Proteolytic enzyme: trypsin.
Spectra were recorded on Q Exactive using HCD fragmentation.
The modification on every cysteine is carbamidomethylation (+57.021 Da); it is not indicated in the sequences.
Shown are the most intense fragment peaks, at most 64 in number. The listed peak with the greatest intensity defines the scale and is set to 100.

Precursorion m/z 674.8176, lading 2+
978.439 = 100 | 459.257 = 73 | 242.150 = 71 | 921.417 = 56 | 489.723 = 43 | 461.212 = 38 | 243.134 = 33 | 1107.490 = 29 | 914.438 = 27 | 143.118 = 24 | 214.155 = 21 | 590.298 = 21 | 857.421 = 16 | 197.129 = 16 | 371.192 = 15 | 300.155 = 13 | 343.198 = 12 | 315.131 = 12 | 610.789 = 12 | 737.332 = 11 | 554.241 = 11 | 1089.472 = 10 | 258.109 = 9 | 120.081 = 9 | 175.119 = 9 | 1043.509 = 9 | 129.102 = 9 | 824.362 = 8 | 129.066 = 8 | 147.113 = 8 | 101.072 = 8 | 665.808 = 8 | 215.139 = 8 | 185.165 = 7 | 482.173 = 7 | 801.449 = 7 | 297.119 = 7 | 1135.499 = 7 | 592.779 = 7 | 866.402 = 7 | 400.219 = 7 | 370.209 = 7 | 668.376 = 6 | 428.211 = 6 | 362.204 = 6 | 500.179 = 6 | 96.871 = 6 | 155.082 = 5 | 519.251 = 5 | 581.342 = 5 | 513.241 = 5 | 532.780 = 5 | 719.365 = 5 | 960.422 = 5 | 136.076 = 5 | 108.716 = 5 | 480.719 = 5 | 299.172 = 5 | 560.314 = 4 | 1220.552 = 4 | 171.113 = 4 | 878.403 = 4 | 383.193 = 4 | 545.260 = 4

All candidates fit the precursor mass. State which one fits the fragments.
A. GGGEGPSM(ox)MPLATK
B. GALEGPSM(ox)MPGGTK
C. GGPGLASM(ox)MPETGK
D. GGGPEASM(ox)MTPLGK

B

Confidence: 95%
Matched peaks:
101.072,a2
129.066,b2
129.102,y1-H2O
147.113,y1
155.082,int(GP)
214.155,a3
215.139,int(LE-CO)
242.150,b3
243.134,int(LE)
300.155,int(LEG)
343.198,a4
362.204,y4
371.192,b4
400.219,a5
428.211,b5
459.257,y5
461.212,y9++
480.719,y10-H2O++
489.723,y10++
554.241,y11++
590.298,y6
610.789,y12++
665.808,precursor-H2O++
737.332,y7
824.362,y8
857.421,y9-CH4SO
914.438,y10-CH4SO
921.417,y9
960.422,y10-H2O
978.439,y10
1089.472,y11-H2O
1107.490,y11
1220.552,y12